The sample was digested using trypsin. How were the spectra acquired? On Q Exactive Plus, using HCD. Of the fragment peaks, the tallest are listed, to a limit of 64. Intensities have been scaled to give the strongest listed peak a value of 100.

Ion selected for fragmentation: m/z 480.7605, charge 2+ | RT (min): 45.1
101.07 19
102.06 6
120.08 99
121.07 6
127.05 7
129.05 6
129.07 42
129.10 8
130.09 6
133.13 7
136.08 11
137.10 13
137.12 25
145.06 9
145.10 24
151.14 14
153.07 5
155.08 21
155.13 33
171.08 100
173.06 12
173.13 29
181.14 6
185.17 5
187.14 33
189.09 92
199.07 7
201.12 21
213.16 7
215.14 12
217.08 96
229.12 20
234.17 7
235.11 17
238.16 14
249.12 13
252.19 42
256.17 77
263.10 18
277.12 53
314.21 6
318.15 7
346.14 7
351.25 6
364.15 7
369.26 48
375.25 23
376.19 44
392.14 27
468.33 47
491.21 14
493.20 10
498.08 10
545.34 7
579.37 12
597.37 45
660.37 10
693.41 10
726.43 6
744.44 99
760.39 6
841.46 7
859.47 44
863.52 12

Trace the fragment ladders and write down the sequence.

Precursor neutral mass is 959.506 Da (m/z 480.7605, charge state 2+).

Starting from water plus a proton (19.018), the y series reads from the C-terminus:
y1 155.13: +136.11 = K(+8.01)
y2 256.17: +101.04 = T
y3 369.26: +113.09 = L/I
y4 468.33: +99.07 = V
y5 597.37: +129.04 = E
y6 744.44: +147.07 = F
y7 859.47: +115.03 = D
MH+ minus the last y ion: 101.04 = T

b ions, from the N-terminus, starting at a proton (1.007):
b2 217.08: +216.07 = a gap consistent with D + T, or E + S
b3 364.15: +147.07 = F

The matched peptide is TDFEVLTK[Label:13C(6)15N(2)], calculated mass 959.506 Da. Caveat: nothing in these steps tells L from I.

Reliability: 0.99
Fragment annotation: 744.44: y6 | 120.08: Imm-F | 217.08: b2 | 189.09: a2 | 256.17: y2 | 277.12: int. FE | 369.26: y3 | 468.33: y4 | 597.37: y5 | 376.19: int. FEV | 859.47: y7 | 155.13: y1 | 187.14: int. LT-CO | 392.14: int. DFE | 137.12: y1-H2O | 201.12: int. EV-CO | 229.12: int. EV | 263.10: int. DF | 235.11: int. DF-CO | 238.16: y2-H2O | 491.21: int. DFEV | 249.12: int. FE-CO | 215.14: int. LT | 579.37: y5-H2O | 213.16: int. VL | 841.46: y7-H2O | 199.07: b2-H2O | 364.15: b3 | 346.14: b3-H2O | 314.21: int. VLT | 726.43: y6-H2O | 102.06: Imm-E | 351.25: y3-H2O | 185.17: int. VL-CO